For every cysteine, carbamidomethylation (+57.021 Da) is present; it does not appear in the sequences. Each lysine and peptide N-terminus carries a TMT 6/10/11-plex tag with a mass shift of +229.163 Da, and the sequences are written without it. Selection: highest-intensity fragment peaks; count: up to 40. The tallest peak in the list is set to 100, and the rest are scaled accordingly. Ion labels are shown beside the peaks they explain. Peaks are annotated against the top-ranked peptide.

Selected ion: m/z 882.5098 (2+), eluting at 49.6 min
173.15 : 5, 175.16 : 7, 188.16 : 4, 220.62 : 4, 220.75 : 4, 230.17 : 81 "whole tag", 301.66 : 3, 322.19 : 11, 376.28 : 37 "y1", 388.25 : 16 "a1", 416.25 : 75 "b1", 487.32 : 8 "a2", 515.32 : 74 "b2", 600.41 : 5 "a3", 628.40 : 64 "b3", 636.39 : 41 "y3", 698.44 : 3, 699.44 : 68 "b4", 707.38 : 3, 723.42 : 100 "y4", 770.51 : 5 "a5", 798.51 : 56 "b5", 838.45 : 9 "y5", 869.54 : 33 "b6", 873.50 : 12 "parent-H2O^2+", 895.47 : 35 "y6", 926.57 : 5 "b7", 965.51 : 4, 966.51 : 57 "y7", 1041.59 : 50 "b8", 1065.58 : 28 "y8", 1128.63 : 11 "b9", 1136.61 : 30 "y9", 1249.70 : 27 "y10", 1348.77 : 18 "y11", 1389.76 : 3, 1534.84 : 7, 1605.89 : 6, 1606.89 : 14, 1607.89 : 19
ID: WVLAVAGDSPYK
Posterior probability: 99%
PTMs: only the fixed ones; Elemental formula: C78[13C]8H132N16[15N]2O21; Error: +1.5 ppm; Matched intensity: 91%; Backbone bonds with an ion: 10 of 11; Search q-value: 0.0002; Species: Oceanidesulfovibrio marinus

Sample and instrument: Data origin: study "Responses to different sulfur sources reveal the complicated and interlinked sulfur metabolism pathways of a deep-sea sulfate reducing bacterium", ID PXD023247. This sample is of Oceanidesulfovibrio marinus origin. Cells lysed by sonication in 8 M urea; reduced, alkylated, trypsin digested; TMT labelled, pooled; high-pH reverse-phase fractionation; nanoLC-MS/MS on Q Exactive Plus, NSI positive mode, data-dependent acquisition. Digested with trypsin. Acquisition details: instrument Q Exactive Plus, fragmentation HCD.